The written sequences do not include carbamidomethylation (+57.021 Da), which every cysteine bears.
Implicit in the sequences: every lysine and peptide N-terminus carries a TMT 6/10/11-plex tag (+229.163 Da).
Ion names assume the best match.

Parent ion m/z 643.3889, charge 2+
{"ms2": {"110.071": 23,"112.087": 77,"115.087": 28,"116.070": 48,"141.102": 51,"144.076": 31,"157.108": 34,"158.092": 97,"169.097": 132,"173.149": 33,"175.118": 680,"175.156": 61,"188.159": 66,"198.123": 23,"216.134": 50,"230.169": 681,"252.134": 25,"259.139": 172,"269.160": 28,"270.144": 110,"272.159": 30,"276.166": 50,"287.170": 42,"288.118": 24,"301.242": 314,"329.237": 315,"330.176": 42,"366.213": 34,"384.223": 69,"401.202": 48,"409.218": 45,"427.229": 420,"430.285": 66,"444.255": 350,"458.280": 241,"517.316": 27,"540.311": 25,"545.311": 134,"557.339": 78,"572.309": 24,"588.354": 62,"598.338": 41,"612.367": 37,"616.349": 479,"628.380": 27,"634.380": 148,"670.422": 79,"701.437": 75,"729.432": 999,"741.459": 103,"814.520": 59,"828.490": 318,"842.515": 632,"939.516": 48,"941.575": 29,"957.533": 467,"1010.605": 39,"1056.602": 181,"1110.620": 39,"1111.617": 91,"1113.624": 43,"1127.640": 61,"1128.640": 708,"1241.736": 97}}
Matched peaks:
ion	m/z
y1	175.12
y2	276.17
y4	444.26
y5	557.34
y6	670.42
y7	741.46
y8	828.49
y9	957.53
b1	329.24
b2	458.28
b3	545.31
b4	616.35
b5	729.43
b6	842.52
b8	1010.61
y1-H2O	157.11
y1-NH3	158.09
y2-NH3	259.14
y3-NH3	330.18
y4-NH3	427.23
y5-NH3	540.31
y9-H2O	939.52
b4-H2O	598.34
a1	301.24
a2	430.29
a3	517.32
a4	588.35
a5	701.44
a6	814.52
parent-H2O 2+	634.38
int(PA-CO)	141.10
int(PA)	169.10
int(PAT-H2O)	252.13
int(PAT)	270.14
int(SAL)	272.16
int(ESA)	288.12
int(ESAL)	401.20
immonium R-NH3	112.09
cleaved tag	230.17
Suggested sequence: VESALIPATR, probability 0.99
Mods: only the fixed ones
Monoisotopic mass: 1284.7604 Da
Bond coverage: 8 of 9
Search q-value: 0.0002
Protein match: Uncharacterized protein (NEMVEDRAFT_v1g198667, A7RL30)
Stretches of unproven order: P7-A8

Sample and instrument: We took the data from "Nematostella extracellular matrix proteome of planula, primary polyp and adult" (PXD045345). This one is from Nematostella vectensis. Sample details: material: decellularized mesoglea (extracellular matrix). The sample was digested using trypsin. The peptides were measured on Q Exactive.